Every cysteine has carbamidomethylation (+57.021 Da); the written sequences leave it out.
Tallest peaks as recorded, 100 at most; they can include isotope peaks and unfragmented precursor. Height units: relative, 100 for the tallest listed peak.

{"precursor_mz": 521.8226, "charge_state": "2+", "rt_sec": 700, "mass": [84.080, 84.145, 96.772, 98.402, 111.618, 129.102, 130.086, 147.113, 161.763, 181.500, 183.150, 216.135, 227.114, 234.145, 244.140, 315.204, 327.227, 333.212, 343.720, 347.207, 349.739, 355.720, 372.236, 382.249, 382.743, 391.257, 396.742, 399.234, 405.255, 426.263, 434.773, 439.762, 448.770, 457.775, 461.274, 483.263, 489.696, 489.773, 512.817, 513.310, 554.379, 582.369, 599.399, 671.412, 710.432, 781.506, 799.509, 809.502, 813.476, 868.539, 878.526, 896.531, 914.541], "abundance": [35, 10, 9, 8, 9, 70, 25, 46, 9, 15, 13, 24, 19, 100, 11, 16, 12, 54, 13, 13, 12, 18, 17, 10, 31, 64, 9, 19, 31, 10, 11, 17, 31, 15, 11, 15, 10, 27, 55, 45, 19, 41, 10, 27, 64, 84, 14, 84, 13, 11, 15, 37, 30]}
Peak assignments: 147.113 -> y1; 234.145 -> y2; 333.212 -> y3; 461.274 -> y4; 671.412 -> y6; 799.509 -> y7; 244.140 -> b2; 372.236 -> b3; 582.369 -> b5; 710.432 -> b6; 355.720 -> b6(2+); 809.502 -> b7; 405.255 -> b7(2+); 896.531 -> b8; 448.770 -> b8(2+); 129.102 -> y1-18; 130.086 -> y1-17; 216.135 -> y2-18; 315.204 -> y3-18; 391.257 -> y7-18(2+); 227.114 -> b2-17; 347.207 -> b6-17(2+); 396.742 -> b7-17(2+); 878.526 -> b8-18; 439.762 -> b8-18(2+); 554.379 -> a5; 781.506 -> a7; 868.539 -> a8; 512.817 -> precursor-18(2+); 513.310 -> precursor-17(2+); 84.080 -> K-17 immonium
Match: SRKPIQVSK (0.99)
Modifications: none | Precursor mass error: +1.1 ppm | Explained intensity: 78% | Bond coverage: 6 of 8 | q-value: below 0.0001 | Source protein: IMC sub-compartment protein ISP3 (ISP3, A0A125YUT6) | Species: Toxoplasma gondii | Neutral mass: 1041.631 Da | Residues the ladder does not order: S1-R2, P4-I5

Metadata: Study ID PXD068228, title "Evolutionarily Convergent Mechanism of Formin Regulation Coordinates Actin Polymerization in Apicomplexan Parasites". The sample was obtained from Toxoplasma gondii ME49. The sample: strain: ME49; extract: in-gel tryptic digest. Enzymatic digestion was performed using trypsin. Mass spectrometer used: Orbitrap Eclipse.